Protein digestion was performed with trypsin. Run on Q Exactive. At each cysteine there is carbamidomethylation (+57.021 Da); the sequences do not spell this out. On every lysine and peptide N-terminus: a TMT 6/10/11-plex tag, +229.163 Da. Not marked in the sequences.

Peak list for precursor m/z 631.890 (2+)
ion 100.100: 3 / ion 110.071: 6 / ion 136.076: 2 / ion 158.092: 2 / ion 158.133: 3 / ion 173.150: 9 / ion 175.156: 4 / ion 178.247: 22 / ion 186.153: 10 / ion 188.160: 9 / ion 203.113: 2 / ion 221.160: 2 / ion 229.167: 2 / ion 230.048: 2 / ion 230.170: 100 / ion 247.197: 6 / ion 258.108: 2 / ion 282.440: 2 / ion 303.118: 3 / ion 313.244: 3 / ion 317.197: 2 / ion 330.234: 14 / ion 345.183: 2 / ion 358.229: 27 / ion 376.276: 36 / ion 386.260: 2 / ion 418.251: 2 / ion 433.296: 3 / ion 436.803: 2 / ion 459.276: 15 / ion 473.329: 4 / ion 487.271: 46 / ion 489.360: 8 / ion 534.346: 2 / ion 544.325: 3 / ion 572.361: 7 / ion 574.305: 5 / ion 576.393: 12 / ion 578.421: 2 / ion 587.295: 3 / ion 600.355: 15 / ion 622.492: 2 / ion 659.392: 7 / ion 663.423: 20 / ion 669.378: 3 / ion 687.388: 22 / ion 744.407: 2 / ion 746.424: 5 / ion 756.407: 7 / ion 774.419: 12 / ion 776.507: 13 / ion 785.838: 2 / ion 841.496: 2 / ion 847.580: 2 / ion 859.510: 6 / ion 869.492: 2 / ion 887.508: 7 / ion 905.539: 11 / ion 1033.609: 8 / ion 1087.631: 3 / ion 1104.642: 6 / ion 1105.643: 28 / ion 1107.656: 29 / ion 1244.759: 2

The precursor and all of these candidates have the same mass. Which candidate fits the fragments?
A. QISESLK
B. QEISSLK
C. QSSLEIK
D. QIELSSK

It is B, QEISSLK. A count of matched b and y ions gives 8 for A, 11 for B, 6 for C and 6 for D.

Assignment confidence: very likely, 85%
Competing matches: QELSSLK	long shot, 15%
Peak annotations, assuming the first: 230.170 -> whole tag, 487.271 -> b2, 376.276 -> y1, 358.229 -> b1, 687.388 -> b4, 663.423 -> y4, 459.276 -> a2, 600.355 -> b3, 330.234 -> a1, 776.507 -> y5, 576.393 -> y3, 774.419 -> b5, 489.360 -> y2, 659.392 -> a4, 756.407 -> b5-H2O, 887.508 -> b6, 572.361 -> a3, 859.510 -> a6, 746.424 -> a5, 669.378 -> b4-H2O, 869.492 -> b6-H2O